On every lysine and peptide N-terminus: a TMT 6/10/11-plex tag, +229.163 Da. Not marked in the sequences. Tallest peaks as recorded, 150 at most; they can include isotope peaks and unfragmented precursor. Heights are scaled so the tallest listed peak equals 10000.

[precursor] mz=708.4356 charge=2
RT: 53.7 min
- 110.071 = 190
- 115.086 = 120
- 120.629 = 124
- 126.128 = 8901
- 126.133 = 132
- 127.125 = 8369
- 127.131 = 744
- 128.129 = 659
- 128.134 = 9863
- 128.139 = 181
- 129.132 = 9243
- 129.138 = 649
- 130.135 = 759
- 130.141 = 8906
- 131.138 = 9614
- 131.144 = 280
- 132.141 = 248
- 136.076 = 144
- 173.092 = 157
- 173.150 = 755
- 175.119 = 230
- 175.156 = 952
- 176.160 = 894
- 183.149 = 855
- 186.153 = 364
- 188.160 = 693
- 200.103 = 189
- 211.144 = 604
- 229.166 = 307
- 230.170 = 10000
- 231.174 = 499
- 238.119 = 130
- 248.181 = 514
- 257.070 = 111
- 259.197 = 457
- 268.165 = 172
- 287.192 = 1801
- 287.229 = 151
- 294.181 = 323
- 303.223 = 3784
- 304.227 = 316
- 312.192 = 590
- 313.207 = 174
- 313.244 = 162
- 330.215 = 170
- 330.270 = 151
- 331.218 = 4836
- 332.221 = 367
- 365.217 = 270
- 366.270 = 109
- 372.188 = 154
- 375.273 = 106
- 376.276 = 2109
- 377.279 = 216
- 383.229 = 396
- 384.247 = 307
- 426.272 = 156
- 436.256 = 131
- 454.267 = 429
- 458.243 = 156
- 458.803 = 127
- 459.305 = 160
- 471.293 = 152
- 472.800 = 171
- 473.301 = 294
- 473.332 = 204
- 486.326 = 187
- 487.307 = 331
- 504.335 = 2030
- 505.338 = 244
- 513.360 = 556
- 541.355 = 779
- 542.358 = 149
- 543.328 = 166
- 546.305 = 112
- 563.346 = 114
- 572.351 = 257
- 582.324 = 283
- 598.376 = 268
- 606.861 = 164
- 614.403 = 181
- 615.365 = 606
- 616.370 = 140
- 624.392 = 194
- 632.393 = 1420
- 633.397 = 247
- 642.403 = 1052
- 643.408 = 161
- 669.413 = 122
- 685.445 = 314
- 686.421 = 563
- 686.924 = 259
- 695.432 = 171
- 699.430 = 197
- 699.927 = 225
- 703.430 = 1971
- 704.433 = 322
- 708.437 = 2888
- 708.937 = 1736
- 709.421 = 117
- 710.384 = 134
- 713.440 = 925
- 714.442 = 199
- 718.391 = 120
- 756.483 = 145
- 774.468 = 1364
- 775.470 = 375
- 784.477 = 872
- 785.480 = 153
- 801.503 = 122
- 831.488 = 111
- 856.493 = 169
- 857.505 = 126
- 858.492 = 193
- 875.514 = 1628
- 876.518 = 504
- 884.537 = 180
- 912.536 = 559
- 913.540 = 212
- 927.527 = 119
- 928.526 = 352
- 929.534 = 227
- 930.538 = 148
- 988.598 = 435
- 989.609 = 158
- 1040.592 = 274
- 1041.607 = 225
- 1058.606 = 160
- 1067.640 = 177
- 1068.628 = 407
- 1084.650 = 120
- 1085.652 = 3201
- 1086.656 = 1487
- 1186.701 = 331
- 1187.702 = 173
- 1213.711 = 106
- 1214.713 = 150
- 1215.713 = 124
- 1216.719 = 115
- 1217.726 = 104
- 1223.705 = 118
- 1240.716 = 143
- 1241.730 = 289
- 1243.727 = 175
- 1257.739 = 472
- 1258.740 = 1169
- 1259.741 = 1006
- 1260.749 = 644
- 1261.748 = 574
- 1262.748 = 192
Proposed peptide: TPLTAAQQK (0.99)
Mods: only the fixed ones; Calculated mass: 1414.8550 Da; Mass error: +1.2 ppm; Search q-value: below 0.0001; Protein: Protein capicua homolog (CIC, Q96RK0); Organism: Homo sapiens; Observed mass: 1414.857 Da
What each peak is:
126.13 reporter
126.13 reporter
127.13 reporter
127.13 reporter
128.13 reporter
128.13 reporter
128.14 reporter
129.13 reporter
129.14 reporter
130.14 reporter
130.14 reporter
131.14 reporter
131.14 reporter
132.14 reporter 13C
173.09 internal TA
183.15 internal PL-CO
200.10 internal AQ
211.14 internal PL
230.17 cleaved tag
231.17 cleaved tag 13C
294.18 internal PLT-H2O
303.22 a1
304.23 a1 13C
312.19 internal PLT
331.22 b1
332.22 b1 13C
372.19 internal TAAQ
376.28 y1
377.28 y1 13C
383.23 internal PLTA
454.27 internal PLTAA
486.33 y2-H2O
487.31 y2-NH3
504.34 y2
505.34 y2 13C
513.36 a3
541.36 b3
542.36 b3 13C
543.33 y8++
582.32 internal PLTAAQ
615.37 y3-NH3
616.37 y3-NH3 13C
624.39 b4-H2O
632.39 y3
633.40 y3 13C
642.40 b4
643.41 b4 13C
685.45 a5
695.43 b5-H2O
699.43 precursor-H2O++
699.93 precursor-NH3++
703.43 y4
704.43 y4 13C
708.44 precursor++
708.94 precursor++ 13C
713.44 b5
714.44 b5 13C
756.48 a6
774.47 y5
775.47 y5 13C
784.48 b6
785.48 b6 13C
858.49 y6-NH3
875.51 y6
876.52 y6 13C
884.54 a7
912.54 b7
913.54 b7 13C
988.60 y7
989.61 y7 13C
1040.59 b8
1067.64 y8-H2O
1068.63 y8-NH3
1085.65 y8
1086.66 y8 13C

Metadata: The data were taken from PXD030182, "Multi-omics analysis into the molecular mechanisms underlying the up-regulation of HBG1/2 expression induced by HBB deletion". The sample material stems from Homo sapiens. The proteins underwent trypsin digestion. Instrument: LTQ Orbitrap (fragmentation by HCD).